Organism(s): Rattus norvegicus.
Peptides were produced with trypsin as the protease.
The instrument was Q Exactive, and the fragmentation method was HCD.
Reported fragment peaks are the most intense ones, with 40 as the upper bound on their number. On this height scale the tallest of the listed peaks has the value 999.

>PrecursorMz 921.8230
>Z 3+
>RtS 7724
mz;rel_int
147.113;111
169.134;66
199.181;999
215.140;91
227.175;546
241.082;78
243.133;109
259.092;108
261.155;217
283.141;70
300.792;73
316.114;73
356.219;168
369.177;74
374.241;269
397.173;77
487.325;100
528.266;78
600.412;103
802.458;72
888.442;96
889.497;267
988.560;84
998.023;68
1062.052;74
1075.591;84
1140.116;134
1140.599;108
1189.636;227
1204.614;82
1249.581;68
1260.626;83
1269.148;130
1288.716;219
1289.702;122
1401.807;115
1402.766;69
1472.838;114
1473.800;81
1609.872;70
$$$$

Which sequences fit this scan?
LIEEGVQNAEAHAIVNSVSSDLILNK
Estimated probability: 99%

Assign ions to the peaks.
{"a2": 199.18, "b2": 227.18, "y3": 374.24, "y8": 889.50, "y11": 1189.64, "y12": 1288.72, "y2": 261.16, "b3": 356.22, "y22^2": 1140.12, "y24^2": 1269.15, "y13": 1401.81, "y14": 1472.84, "y1": 147.11, "IE internal": 243.13, "EE internal": 259.09, "y5": 600.41, "y4": 487.33, "b17^2": 888.44, "IE-28 internal": 215.14, "y9": 988.56, "y10": 1075.59, "y24-17^2": 1260.63, "y23^2": 1204.61, "EE-18 internal": 241.08, "y20^2": 1062.05, "EEG internal": 316.11, "y7": 802.46, "y15": 1609.87, "y19^2": 998.02}

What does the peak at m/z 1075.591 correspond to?
Identity of m/z 1075.591: y10 - the last 10 residues (SVSSDLILNK), charge 1+.